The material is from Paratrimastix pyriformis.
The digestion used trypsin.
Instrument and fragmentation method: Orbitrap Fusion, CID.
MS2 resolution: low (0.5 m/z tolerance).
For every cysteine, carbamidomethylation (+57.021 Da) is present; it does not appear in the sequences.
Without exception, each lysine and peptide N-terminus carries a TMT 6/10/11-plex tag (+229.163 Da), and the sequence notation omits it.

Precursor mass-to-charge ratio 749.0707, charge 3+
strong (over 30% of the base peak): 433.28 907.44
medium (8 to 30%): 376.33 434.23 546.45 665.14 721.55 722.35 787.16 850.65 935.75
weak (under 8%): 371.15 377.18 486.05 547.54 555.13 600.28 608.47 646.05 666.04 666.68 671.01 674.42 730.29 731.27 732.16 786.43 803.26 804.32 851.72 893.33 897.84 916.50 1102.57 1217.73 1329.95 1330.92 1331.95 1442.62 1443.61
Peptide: DWDPNLMDIIEQLGK (prob. 0.99)
Modifications: only the fixed ones
Error: +1.6 ppm
Bond coverage: 6 of 14
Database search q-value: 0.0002
Source protein: non-specific serine/threonine protein kinase (PAPYR_1195, A0ABQ8UVB0)
Protein positions: 9-23
Observed mass: 2244.190 Da
Residues the ladder does not order: D1-I9
Marked peaks:
- y1, 376.33
- y1 iso1, 377.18
- y2, 433.28
- y2 iso1, 434.23
- y3, 546.45
- y3 iso1, 547.54
- b9 2+, 665.14
- y4, 674.42
- b10 2+, 722.35
- b12 2+, 850.65
- b13 2+, 907.44
- y6, 916.50
- b14 2+, 935.75
- b10, 1442.62